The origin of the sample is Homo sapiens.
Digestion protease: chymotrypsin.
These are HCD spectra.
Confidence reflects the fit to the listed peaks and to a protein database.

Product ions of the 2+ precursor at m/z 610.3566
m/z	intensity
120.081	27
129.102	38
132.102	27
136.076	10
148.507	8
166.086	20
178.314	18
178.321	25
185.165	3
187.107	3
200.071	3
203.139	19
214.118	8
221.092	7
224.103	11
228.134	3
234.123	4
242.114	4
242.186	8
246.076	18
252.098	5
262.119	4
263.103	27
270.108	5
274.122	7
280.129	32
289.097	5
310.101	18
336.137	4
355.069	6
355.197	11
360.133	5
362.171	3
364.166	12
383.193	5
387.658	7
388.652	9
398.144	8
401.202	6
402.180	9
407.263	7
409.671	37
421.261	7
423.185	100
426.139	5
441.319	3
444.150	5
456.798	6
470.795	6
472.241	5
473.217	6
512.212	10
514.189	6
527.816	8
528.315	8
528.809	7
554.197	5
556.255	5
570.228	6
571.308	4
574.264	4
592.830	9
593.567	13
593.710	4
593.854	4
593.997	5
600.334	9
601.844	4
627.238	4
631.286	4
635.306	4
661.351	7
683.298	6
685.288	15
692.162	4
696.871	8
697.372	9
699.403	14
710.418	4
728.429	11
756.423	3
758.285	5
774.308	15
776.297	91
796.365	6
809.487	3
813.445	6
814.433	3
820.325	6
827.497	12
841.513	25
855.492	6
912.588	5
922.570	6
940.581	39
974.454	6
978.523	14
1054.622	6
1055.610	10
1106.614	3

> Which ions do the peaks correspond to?
y1 +F (166.086); y2 +N (280.129); y9 (978.523); y10 +K (1106.614); b2 +IK (242.186); b4 +KA (441.319); b7 +GTE (728.429); b8 +L (841.513); b8²⁺ (421.261); b9 +V (940.581); b9²⁺ (470.795); b10 +N (1054.622); b10²⁺ (527.816); y2-H2O (262.119); y2-NH3 (263.103); y3-NH3 (362.171); b7-H2O (710.418); b9-H2O (922.570); a9 (912.588); prec-NH3²⁺ (601.844); internal GTEL (401.202); immonium F (120.081); b10²⁺ iso1 (528.315)

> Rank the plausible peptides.
IKKAGTELVNF, probability 0.99

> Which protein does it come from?
Apolipoprotein A-II (APOA2, P02652), residues 76 to 86.